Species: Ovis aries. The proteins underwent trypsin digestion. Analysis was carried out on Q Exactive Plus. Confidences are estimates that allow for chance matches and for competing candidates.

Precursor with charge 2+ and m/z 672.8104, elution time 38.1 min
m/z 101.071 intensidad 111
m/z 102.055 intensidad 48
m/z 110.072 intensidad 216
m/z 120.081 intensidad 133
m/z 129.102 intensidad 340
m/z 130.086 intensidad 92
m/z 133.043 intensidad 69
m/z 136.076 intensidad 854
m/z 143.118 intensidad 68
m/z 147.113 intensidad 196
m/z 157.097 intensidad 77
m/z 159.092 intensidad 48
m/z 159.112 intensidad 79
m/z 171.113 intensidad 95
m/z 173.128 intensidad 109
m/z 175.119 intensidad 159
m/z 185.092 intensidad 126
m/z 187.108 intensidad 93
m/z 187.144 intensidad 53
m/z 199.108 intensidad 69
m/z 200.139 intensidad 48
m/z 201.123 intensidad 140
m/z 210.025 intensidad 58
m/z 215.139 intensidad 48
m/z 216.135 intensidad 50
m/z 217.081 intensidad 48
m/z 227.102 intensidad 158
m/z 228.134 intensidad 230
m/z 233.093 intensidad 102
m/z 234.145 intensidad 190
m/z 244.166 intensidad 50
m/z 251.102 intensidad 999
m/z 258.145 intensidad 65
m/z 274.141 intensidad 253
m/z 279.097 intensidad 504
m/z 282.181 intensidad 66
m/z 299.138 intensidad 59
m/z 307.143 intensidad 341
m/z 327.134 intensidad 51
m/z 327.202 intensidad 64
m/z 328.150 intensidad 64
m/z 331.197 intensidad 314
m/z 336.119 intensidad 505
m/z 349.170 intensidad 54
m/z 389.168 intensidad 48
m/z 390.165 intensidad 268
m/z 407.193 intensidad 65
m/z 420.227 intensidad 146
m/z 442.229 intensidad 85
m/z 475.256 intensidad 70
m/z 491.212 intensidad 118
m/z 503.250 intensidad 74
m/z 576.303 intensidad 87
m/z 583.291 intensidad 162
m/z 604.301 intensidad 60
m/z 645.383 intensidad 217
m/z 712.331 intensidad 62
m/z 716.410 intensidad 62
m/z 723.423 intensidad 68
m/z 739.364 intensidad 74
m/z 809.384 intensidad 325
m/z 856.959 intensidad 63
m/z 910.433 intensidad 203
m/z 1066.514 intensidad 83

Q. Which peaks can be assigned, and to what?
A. 147.113 [y1 +K], 307.143 [y2 +C(+57.02)], 420.227 [y3 +I], 583.291 [y4 +Y], 712.331 [y5 +E], 809.384 [y6 +P], 910.433 [y7 +T], 1066.514 [y9 +GV], 279.097 [b2 +DY], 336.119 [b3 +G], 129.102 [y1-H2O], 130.086 [y1-NH3], 251.102 [a2], 157.097 [internal GV], 171.113 [internal TP-CO], 173.128 [internal VT-CO], 199.108 [internal TP], 201.123 [internal VT], 227.102 [internal PE], 258.145 [internal GVT], 328.150 [internal TPE], 390.165 [internal PEY], 491.212 [internal TPEY], 503.250 [internal PEYI], 102.055 [imm. E], 133.043 [imm. C(cam)], 136.076 [imm. Y]

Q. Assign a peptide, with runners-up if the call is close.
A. DYGVTPEYIC(+57.02)K, 99%

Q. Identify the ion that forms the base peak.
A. The peak at m/z 251.102 is a2: the first 2 residues (DY), charge 1+, minus CO.

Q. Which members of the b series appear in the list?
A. b2 and b3.

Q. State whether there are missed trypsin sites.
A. The peptide contains none.

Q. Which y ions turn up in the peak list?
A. y1, y2, y3, y4, y5, y6, y7 and y9.